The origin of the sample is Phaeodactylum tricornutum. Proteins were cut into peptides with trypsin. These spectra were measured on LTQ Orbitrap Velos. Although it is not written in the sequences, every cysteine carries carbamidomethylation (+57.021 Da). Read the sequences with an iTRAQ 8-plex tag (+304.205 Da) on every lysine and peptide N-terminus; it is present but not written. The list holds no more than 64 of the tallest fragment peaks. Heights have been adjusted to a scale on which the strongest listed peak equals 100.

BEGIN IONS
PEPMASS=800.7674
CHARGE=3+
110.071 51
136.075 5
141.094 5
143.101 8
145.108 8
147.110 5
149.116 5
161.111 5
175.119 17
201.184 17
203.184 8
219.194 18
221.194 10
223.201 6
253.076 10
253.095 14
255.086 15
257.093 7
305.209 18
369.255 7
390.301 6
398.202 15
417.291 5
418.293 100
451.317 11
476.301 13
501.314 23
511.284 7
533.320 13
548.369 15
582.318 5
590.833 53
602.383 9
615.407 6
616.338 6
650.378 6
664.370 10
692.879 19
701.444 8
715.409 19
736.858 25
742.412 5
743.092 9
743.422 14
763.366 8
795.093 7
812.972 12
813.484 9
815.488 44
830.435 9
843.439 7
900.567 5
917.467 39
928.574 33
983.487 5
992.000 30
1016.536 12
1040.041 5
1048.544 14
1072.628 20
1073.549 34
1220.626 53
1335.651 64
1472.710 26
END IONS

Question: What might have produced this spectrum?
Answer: LPSVNIHDFGVSDVDNVLR - 0.99

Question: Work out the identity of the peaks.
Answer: imm. H at 110.071, y1+ at 175.119, int. HD at 253.095, a1+ at 390.301, int. PSVN at 398.202, b1+ at 418.293, y4+ at 501.314, int. PSVNI at 511.284, b7++ at 533.320, b8-NH3++ at 582.318, b8++ at 590.833, b3+ at 602.383, y5+ at 616.338, b9++ at 664.370, b10++ at 692.879, b4+ at 701.444, y6+ at 715.409, y13++ at 736.858, b11++ at 742.412, parent-NH3+++ at 795.093, b5+ at 815.488, y7+ at 830.435, b13++ at 843.439, y8+ at 917.467, b6+ at 928.574, y18-NH3++ at 983.487, y18++ at 992.000, y9+ at 1016.536, y10+ at 1073.549, y11+ at 1220.626, y12+ at 1335.651, y13+ at 1472.710

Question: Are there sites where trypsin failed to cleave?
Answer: No site was missed.